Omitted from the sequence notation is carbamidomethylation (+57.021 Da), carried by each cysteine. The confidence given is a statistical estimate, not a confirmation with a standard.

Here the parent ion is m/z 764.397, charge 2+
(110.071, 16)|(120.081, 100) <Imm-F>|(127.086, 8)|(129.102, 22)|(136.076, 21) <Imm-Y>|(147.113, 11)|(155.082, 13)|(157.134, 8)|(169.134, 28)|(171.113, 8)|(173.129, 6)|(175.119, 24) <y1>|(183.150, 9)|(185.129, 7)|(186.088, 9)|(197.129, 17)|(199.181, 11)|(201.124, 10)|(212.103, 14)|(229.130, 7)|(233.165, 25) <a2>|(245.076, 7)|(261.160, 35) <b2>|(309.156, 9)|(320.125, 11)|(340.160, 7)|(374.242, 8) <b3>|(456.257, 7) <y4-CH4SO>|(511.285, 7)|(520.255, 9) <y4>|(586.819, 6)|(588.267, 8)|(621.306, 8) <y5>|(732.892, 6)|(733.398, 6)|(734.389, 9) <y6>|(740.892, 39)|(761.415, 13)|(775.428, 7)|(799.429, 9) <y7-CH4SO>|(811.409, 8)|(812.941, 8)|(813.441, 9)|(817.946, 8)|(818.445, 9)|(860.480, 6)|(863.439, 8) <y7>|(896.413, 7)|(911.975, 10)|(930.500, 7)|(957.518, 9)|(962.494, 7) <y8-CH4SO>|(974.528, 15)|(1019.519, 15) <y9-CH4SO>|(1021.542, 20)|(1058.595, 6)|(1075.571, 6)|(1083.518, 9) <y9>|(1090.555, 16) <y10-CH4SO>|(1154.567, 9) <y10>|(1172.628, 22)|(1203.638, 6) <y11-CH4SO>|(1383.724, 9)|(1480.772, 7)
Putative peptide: LFLAGYELTPTM[Oxidation]R [99%]
Modified residues: oxidation on M12; Chemical formula: C70H110N16O20S; Bonds covered: 8 of 12; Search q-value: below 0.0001; Source protein: Vacuolar protein sorting-associated protein 26B (VPS26B, Q4G0F5); Organism: Homo sapiens; Neutral mass: 1526.779 Da; Residues the ladder does not order: L1-F2, G5-Y6, P10-M12

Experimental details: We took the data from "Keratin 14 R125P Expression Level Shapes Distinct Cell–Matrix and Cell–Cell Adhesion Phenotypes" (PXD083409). Species sampled: Homo sapiens. Sample details: material: integrin adhesion complexes from keratinocytes; time: 72 h culture; extract: DTBP-crosslinked integrin adhesion complex isolation, in-gel trypsin digestion. The proteins underwent trypsin digestion. Note that the instrument was Q Exactive HF.